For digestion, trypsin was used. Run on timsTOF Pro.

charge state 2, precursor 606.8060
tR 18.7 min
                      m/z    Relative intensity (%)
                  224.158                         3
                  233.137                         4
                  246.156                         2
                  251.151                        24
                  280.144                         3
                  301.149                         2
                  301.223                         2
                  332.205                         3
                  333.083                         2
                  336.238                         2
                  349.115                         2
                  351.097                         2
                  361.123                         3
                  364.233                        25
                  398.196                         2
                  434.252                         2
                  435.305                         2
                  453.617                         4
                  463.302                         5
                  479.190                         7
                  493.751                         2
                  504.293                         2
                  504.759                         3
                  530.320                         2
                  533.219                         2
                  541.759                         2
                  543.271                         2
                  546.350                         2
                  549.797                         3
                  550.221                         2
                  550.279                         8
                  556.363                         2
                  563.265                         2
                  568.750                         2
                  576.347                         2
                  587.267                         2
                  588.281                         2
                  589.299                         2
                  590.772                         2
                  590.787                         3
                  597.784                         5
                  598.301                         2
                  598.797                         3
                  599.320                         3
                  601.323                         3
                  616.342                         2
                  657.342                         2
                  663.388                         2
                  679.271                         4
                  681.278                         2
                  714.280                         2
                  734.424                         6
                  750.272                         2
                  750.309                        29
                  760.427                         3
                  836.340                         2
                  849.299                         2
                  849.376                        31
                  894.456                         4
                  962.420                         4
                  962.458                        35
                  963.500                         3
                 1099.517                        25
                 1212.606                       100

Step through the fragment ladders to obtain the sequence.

Precursor m/z = 606.8060, charge = 2+, neutral mass = 1211.597 Da.

y series, C-terminal end first, starting from the mass of water plus a proton (19.018):
y? 479.190: +460.172 = a gap, left open
y? 550.221: +71.031 = A
y? 679.271: +129.050 = E
y? 750.309: +71.038 = A
y? 849.376: +99.067 = V
y? 962.458: +113.082 = L/I
y? 1099.517: +137.059 = H
Difference between MH+ and the last y ion: 113.09 = L/I

b series, read from the N-terminus, beginning at a proton (1.007):
b2 251.151: +250.144 = possibly H + L/I
b3 364.233: +113.082 = L/I
b4 463.302: +99.069 = V
b6 663.388: +200.086 = possibly A + E
b7 734.424: +71.036 = A
b8 894.456: +160.032 = C(+57.02)
Delta mass, final b ion to full peptide (MH+ minus water): 300.14 = possibly H + Y, or N + W

Partial sequence: LHLVAEAC[Carbamidomethyl]{300.14}. Mass does not tell L from I, so L stands for either.

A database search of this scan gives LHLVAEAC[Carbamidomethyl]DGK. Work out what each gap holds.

300.14 = DGK (calculated 300.143)
Total: 1211.597 Da calculated, 1211.597 Da from the precursor.

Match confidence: 99%
Marked peaks:
precursor: 1212.606
y(9): 962.458
y(8): 849.376
y(7): 750.309
y(10): 1099.517
b(3): 364.233
b(2): 251.151
y(4): 479.190
b(7): 734.424
b(4): 463.302
b(8): 894.456
b(2)-H2O: 233.137
y(6): 679.271
y(5): 550.221
y(3)-H2O: 301.149
a(3): 336.238
b(6): 663.388
a(4): 435.305
internal-C[Carbamidomethyl]DG: 333.083